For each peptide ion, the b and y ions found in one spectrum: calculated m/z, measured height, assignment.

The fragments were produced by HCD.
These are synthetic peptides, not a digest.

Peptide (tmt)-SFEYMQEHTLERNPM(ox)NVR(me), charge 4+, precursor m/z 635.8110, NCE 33
189.135;23% (y1)
317.202;4% (b1)
323.671;13% (y5^2)
402.246;5% (y3)
458.743;8% (y7^2)
464.271;8% (b2)
466.242;34% (y11^3)
523.264;9% (y8^2)
551.942;8% (y13^3)
579.806;39% (y9^2)
593.313;75% (b3)
595.623;9% (y14^3)
630.330;100% (y10^2)
632.303;33% (b13^3)
641.292;26% (b8^2)
646.334;10% (y5)
649.977;11% (y15^3)
691.816;16% (b9^2)
698.859;69% (y11^2)
756.377;86% (b4)
763.381;48% (y12^2)
827.410;33% (y13^2)
887.417;36% (b5)
892.930;6% (y14^2)
1015.476;15% (b6)
1144.518;21% (b7)

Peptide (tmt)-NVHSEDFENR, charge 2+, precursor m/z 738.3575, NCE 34
175.119;38% (y1)
289.162;92% (y2)
344.213;80% (b1)
443.282;57% (b2)
456.225;31% (b6^2)
529.759;10% (b7^2)
565.273;100% (y4)
580.340;29% (b3)
594.280;9% (b8^2)
680.300;14% (y5)
796.415;13% (b5)
896.374;36% (y7)
911.442;70% (b6)
1033.433;50% (y8)
1132.502;26% (y9)
1187.553;25% (b8)
1301.596;11% (b9)

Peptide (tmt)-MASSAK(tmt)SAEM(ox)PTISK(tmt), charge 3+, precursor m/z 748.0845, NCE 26
361.211;16% (b1)
376.276;20% (y1)
432.248;9% (b2)
461.267;4% (y6^2)
463.308;26% (y2)
517.807;15% (b6^2)
519.280;5% (b3)
561.323;10% (b7^2)
576.392;12% (y3)
596.842;29% (b8^2)
661.363;76% (b9^2)
734.881;100% (b10^2)
774.492;71% (y5)
818.971;8% (y11^2)
833.931;13% (b12^2)
862.487;5% (y12^2)
890.473;15% (b13^2)
906.003;11% (y13^2)
921.528;13% (y6)
933.989;7% (b14^2)
941.521;23% (y14^2)
1050.570;7% (y7)

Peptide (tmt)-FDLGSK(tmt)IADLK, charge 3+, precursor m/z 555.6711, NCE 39
147.113;22% (y1)
260.197;31% (y2)
375.224;4% (y3)
377.239;3% (b1)
446.261;2% (y4)
492.266;16% (b2)
502.321;2% (y7^2)
553.834;33% (b6^2)
587.374;3% (y9^2)
605.350;4% (b3)
610.376;11% (b7^2)
645.895;10% (b8^2)
662.371;3% (b4)
703.408;100% (b9^2)
749.403;1% (b5)
759.950;5% (b10^2)

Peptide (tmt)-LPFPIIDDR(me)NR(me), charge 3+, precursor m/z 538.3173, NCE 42
189.135;30% (y1)
237.151;49% (y3^2)
294.664;100% (y4^2)
303.178;21% (y2)
343.254;93% (b1)
352.178;3% (y5^2)
408.720;4% (y6^2)
440.307;11% (b2)
465.262;2% (y7^2)
473.294;9% (y3)
513.788;39% (y8^2)
587.375;79% (b3)
635.849;36% (y10^2)
684.428;1% (b4)
703.348;1% (y5)
797.512;6% (b5)
816.432;2% (y6)
1025.623;2% (b7)